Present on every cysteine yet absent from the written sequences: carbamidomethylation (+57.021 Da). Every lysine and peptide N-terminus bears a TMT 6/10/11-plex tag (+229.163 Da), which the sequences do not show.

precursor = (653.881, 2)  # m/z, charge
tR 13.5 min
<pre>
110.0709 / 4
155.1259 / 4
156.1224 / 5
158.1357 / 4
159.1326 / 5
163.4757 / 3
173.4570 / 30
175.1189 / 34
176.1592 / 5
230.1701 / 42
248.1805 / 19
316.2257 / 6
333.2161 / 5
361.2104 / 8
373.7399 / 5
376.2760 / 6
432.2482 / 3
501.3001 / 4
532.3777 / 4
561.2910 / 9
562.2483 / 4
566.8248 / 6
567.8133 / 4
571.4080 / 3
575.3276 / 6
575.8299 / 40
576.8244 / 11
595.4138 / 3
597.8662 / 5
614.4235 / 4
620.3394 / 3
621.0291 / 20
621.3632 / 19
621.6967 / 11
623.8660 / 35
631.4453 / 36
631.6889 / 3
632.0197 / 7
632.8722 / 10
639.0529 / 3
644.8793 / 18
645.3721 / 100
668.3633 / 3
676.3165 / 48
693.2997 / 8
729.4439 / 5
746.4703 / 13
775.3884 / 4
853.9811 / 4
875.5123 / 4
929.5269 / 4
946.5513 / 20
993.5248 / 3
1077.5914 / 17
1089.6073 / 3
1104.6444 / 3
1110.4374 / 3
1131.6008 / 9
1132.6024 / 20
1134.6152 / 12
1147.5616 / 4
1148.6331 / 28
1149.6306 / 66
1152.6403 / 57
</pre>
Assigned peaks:
| m/z | ion |
|---|---|
| 175.12 | y1 |
| 532.38 | y2 |
| 631.45 | y3 |
| 746.47 | y4 |
| 373.74 | y4++ |
| 875.51 | y5 |
| 946.55 | y6 |
| 361.21 | b1 |
| 432.25 | b2 |
| 561.29 | b3 |
| 676.32 | b4 |
| 775.39 | b5 |
| 566.82 | b6++ |
| 614.42 | y3-NH3 |
| 729.44 | y4-NH3 |
| 929.53 | y6-NH3 |
| 333.22 | a1 |
| 644.88 | prec-H2O++ |
| 645.37 | prec-NH3++ |
| 230.17 | tag ion |
Assignment: MAEDVKR
Confidence: high, 99%
Modified residues: only the fixed ones; Elemental formula: C50[13C]8H101N13[15N]2O16S; Monoisotopic mass: 1305.7481 Da; Taxon: Homo sapiens; Measured neutral mass: 1305.747 Da; Order not shown by the fragments: none

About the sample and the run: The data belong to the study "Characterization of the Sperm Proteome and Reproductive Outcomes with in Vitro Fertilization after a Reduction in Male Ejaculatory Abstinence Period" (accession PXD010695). Sample species: Homo sapiens. Experimental condition: material: sperm from semen; clinical group: normal. The proteins were cleaved with trypsin. Acquisition details: instrument Orbitrap Fusion, fragmentation HCD.